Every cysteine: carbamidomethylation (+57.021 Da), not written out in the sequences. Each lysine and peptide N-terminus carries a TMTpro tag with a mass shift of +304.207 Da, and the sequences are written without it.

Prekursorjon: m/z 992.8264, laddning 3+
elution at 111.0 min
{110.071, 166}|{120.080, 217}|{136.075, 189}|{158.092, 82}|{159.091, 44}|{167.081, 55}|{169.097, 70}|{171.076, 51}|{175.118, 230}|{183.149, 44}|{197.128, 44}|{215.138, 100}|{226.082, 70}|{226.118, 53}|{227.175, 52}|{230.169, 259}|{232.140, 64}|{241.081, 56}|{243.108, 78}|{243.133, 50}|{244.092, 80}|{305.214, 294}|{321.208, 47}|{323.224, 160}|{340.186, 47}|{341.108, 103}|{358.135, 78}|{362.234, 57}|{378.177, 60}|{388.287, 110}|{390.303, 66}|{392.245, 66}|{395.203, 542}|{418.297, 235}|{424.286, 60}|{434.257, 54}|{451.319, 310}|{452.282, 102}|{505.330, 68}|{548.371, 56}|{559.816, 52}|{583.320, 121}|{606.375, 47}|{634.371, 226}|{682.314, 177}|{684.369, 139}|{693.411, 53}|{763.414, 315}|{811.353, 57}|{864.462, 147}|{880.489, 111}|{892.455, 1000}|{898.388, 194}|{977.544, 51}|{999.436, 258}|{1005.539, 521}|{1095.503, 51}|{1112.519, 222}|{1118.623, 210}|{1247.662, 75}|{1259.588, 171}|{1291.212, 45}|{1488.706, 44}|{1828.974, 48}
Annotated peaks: 892.455: b5 | 395.203: y3 | 1005.539: b6 | 763.414: b4 | 305.214: intact tag | 999.436: y9 | 418.297: b1 | 175.118: y1 | 634.371: b3 | 1112.519: y10 | 120.080: F immonium | 1118.623: b7 | 898.388: y8 | 136.075: Y immonium | 682.314: y6 | 1259.588: y11 | 864.462: a5 | 215.138: internal LT | 158.092: y1-NH3 | 244.092: internal EN | 243.108: internal NQ | 358.135: internal NQD | 1247.662: b8 | 226.082: internal EN-H2O | 505.330: b2 | 390.303: a1 | 232.140: y2 | 378.177: y3-NH3 | 811.353: y7 | 227.175: internal IL | 977.544: a6 | 243.133: internal EI | 606.375: a3 | 197.128: internal LT-H2O
Match: LSEEEILENQDLFLTSEATDYGR
Confidence: almost certain
Modifications: only the fixed ones
Molecular formula: C123[13C]7H203N29[15N]2O48
Calculated monoisotopic mass: 2975.4572 Da
Mass error: +0.0 ppm
Intensity explained: 70%

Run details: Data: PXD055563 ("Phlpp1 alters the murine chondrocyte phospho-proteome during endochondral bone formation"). The sample was obtained from Mus musculus. Sample conditions: material: chondrocytes; extract: total protein (unenriched); fraction: 12. The digest was prepared with trypsin. What were the spectra measured on? Orbitrap Fusion Lumos.